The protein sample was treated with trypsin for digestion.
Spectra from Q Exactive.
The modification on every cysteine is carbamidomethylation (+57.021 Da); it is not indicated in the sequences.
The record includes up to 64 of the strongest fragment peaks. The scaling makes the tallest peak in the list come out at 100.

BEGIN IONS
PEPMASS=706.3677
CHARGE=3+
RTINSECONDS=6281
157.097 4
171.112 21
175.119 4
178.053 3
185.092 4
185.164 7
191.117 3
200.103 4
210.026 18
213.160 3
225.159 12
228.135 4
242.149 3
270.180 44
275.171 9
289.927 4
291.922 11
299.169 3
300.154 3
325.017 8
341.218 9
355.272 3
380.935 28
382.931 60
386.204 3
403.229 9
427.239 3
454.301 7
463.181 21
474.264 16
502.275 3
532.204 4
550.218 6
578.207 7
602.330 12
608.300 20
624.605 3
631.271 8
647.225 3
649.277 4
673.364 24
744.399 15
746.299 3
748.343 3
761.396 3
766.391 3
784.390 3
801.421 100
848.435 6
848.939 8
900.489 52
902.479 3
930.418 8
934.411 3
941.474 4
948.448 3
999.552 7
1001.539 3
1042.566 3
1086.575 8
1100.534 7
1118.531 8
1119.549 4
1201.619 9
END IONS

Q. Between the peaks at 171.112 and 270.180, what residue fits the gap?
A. That is a gap of 99.068, so it matches valine (V) (residue mass 99.068).

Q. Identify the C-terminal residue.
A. Lysine (K)

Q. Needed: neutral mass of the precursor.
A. Evaluating 3 × (m/z − 1.00728) gives 2116.081 Da.

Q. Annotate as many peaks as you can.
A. 157.097 int VG, 171.112 b2, 185.092 int PS, 185.164 int LV-CO, 200.103 int AQ, 213.160 int LV, 228.135 int VGA, 270.180 b3, 275.171 y3, 299.169 int VGAA, 300.154 int IAD, 386.204 y4-NH3, 403.229 y4, 454.301 b5, 463.181 int DPSY, 474.264 y5, 602.330 y6, 673.364 y7, 744.399 y8, 784.390 y9-NH3, 801.421 y9, 900.489 y10, 999.552 y11, 1086.575 y12, 1100.534 b11-H2O, 1118.531 b11, 1201.619 y13

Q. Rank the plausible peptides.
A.
#1 GLVIADPSYDSVVGAAQAQGAK (firm)

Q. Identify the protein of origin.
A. Probable aminotransferase (PA2531, Q9I0V2), residues 117 to 138.

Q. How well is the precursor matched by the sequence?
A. theoretical_mz=706.3673; error=+0.6 ppm.

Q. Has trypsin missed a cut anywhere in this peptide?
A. No missed cleavages.